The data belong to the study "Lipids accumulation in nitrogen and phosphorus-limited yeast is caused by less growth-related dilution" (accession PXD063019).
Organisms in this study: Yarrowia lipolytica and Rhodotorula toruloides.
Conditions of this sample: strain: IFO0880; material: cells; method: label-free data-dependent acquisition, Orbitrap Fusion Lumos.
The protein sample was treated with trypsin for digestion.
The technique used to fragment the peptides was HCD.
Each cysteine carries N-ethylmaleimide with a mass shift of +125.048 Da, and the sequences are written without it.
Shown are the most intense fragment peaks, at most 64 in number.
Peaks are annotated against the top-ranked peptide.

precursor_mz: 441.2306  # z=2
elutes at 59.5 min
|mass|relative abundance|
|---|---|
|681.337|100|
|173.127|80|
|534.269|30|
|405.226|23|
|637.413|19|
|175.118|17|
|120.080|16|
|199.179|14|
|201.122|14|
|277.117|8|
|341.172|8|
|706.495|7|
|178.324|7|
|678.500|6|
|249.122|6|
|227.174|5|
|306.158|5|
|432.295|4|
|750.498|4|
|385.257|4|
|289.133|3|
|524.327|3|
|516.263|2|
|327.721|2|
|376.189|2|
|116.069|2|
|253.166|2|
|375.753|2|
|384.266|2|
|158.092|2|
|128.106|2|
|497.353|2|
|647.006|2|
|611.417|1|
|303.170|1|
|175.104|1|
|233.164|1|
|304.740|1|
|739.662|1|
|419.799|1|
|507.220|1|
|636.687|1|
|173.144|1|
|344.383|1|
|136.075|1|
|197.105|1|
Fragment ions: {"175.118": "y1", "306.158": "y2", "405.226": "y3", "534.269": "y4", "681.337": "y5", "341.172": "y5++", "201.122": "b2", "158.092": "y1-NH3", "289.133": "y2-NH3", "516.263": "y4-H2O", "173.127": "a2", "249.122": "internal FE-CO", "277.117": "internal FE", "120.080": "imm F"}
Proposed sequence: SLFEVMR 0.98
Molecular formula: C39H64N10O11S; Calculated mass: 880.4477 Da; Error: -1.2 ppm; Share of listed intensity explained: 74%; Backbone bonds with an ion: 5 of 6; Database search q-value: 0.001; Precursor neutral mass: 880.447 Da; Residues whose order the peaks leave open: S1-L2